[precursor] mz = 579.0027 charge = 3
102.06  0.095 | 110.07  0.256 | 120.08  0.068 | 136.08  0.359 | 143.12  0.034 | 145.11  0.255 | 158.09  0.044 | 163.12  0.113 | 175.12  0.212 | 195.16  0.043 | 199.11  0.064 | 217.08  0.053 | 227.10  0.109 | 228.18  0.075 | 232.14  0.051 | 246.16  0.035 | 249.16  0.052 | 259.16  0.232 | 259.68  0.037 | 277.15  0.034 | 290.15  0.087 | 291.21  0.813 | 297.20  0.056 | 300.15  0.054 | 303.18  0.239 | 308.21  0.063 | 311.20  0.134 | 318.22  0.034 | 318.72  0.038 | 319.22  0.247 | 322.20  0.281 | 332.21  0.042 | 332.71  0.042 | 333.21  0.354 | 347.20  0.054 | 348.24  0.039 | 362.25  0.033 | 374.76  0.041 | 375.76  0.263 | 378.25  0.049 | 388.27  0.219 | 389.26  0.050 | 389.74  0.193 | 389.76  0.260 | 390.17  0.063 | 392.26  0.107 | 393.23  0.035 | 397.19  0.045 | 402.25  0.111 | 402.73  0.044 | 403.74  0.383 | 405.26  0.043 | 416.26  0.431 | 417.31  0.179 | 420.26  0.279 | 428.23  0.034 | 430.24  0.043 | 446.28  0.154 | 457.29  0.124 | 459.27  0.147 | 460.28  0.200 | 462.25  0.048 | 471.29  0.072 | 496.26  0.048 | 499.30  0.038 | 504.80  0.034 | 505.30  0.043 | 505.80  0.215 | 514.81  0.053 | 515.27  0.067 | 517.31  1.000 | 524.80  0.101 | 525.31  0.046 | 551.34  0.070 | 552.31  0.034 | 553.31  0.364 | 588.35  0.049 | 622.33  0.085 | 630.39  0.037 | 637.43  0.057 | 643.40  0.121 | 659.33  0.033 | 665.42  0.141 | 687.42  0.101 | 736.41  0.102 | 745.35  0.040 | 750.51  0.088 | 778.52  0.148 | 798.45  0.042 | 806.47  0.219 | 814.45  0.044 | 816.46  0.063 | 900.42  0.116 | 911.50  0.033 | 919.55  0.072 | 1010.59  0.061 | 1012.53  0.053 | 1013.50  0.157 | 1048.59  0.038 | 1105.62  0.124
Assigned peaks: y1 291.21; y2 420.26; y3 517.31; y3 2+ 259.16; y4 630.39; y5 687.42; y6 816.46; b1 417.31; b3 643.40; b3 2+ 322.20; b4 806.47; b4 2+ 403.74; b5 919.55; b5 2+ 460.28; b6 1048.59; b6 2+ 524.80; b7 1105.62; b7 2+ 553.31; y2-H2O 402.25; y3-H2O 499.30; y6-H2O 798.45; internal PE-CO 199.11; internal PE 227.10; internal YL-CO 249.16; internal YL 277.15; internal LEG 300.15; internal PEY 390.17; imm(E) 102.06; imm(Y) 136.08; whole tag 145.11
Interpretation: (itraq4)-K(itraq4)PEYLEGLPEK(itraq4)
Chance of being right: 99%
PTMs: an iTRAQ 4-plex tag on the N-terminus, an iTRAQ 4-plex tag on K1 and an iTRAQ 4-plex tag on K11; Chemical formula: C72[13C]9H131N16[15N]3O22; Calculated monoisotopic mass: 1733.9929 Da; Error: -3.8 ppm; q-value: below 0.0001; Precursor neutral mass: 1733.986 Da

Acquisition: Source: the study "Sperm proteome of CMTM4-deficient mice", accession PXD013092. The material is from Mus musculus. Sample conditions: material: sperm; itraq mix: Cmtm4 knockout and wild type. Proteins were subjected to digestion with trypsin. These spectra were measured on Q Exactive.